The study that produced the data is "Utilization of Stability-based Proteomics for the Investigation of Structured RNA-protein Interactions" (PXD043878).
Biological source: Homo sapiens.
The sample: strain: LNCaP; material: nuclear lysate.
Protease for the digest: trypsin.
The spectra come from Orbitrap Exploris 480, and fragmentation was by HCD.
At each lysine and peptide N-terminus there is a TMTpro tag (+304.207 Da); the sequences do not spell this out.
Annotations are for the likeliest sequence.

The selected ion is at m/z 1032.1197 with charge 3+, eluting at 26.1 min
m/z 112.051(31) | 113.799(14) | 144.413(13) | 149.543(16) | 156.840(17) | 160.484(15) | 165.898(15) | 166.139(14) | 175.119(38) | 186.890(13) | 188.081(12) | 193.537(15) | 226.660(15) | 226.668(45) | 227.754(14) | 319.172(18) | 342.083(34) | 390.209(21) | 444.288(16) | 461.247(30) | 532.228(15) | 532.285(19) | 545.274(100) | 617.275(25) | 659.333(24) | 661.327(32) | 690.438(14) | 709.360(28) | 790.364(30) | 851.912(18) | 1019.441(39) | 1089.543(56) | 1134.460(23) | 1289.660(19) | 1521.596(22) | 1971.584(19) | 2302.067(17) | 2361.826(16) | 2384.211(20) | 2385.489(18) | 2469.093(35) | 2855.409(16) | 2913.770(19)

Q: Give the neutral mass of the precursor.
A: With 1.00728 as the proton mass, (m/z − 1.00728) × 3 = 3093.337 Da.

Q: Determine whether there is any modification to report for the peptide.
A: No modification to report.

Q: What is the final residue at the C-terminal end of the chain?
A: Arginine, i.e. R.

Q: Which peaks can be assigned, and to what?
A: y1 +R = 175.119 | y3 +GS = 319.172 | y4 +A = 390.209 | y5 +A = 461.247 | y6 +A = 532.285 | y7 +E = 661.327 | y8 +E = 790.364 | y10 +ND = 1019.441 | y11 +D = 1134.460 | y14 +EEE = 1521.596 | b9 = 1089.543 | b9(2+) = 545.274 | b11(2+) +VE = 659.333 | b14(2+) +QQE = 851.912

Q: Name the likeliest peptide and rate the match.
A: RGGPGGGMDVEQQEEEDNDEEAAAGSR
Est. probability: 0.99
Could also be: -

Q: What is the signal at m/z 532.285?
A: Identity of m/z 532.285: y6 - the last 6 residues (AAAGSR), charge 1+.

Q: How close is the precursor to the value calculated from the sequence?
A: Theoretical m/z = 1032.1240, thus error = -4.2 ppm.

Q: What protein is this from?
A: BLOC-1-related complex subunit 6 (BORCS6, Q96GS4), residues 128 to 154.

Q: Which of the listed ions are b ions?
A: b9, b11 and b14.